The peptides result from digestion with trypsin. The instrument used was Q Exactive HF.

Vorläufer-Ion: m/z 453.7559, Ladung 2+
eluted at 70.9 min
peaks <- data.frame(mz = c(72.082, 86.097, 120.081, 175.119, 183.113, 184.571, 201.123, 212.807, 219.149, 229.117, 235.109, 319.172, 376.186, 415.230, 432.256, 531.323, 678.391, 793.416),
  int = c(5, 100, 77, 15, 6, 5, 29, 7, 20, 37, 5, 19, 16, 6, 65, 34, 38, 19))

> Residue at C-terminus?
Arginine, i.e. R.

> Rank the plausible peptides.
IDFVLGSR
How sure: confident, 99%

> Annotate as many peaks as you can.
86.097 (immonium L/I), 120.081 (immonium F), 432.256 (y4), 678.391 (y6), 229.117 (b2), 531.323 (y5), 201.123 (a2), 319.172 (y3), 793.416 (y7), 376.186 (b3), 175.119 (y1), 415.230 (y4-NH3), 72.082 (immonium V)

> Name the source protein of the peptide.
Exodeoxyribonuclease III (PWF71_15720, A0AAJ5VAL3, Microbacterium maritypicum), residues 227 to 234; it is shared, with other genes numbering 1.

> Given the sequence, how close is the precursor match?
With a calculated m/z of 453.7558, the error comes to +0.2 ppm.

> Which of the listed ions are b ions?
b2 and b3.

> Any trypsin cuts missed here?
Count: 0.